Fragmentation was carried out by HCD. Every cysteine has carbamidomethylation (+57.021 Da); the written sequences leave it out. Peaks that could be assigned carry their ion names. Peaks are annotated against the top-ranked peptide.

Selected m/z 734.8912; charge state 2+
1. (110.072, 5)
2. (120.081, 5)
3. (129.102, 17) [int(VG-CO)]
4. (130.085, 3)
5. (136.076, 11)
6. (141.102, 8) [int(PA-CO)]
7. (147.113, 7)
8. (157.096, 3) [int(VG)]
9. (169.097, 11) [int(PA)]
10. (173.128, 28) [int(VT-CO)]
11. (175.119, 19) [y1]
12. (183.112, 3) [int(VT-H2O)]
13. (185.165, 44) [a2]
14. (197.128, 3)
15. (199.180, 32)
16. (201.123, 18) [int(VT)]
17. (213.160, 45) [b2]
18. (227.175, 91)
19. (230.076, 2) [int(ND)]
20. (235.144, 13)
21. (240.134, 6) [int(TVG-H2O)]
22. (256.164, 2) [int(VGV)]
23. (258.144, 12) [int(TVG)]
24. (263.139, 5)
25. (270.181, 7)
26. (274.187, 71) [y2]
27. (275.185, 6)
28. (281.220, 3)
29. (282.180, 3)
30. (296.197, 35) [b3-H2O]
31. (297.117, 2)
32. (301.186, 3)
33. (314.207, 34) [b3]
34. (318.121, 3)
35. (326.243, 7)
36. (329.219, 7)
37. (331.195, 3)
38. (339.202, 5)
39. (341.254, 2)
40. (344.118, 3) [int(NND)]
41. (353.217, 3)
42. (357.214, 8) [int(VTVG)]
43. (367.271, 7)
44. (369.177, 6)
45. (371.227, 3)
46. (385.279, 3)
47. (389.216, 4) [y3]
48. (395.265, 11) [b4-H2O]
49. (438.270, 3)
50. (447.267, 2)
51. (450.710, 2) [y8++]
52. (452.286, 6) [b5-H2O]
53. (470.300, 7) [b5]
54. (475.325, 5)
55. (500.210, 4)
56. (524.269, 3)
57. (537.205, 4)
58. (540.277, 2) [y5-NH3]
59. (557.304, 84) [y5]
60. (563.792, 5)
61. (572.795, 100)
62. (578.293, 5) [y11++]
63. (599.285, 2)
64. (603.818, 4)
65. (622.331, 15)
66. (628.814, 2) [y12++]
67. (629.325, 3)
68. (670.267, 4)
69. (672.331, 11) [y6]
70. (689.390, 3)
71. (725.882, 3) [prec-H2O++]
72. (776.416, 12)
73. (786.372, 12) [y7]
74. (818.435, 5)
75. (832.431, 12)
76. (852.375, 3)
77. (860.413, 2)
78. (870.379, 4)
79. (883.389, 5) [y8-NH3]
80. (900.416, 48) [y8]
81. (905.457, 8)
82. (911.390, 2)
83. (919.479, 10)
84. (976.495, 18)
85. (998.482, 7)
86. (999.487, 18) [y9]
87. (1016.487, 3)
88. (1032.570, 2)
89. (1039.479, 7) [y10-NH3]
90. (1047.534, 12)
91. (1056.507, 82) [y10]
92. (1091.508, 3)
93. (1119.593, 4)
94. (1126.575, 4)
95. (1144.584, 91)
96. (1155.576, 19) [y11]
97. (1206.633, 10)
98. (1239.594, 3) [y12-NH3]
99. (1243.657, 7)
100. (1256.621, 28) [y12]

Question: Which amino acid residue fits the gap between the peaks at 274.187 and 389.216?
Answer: A gap of 115.029 fits aspartate (D), residue mass 115.027.

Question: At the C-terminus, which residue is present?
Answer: Arginine, written R.

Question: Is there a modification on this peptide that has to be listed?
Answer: The answer is no.

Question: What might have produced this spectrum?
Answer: IVTVGVNNDPADVR (very strong, 99%)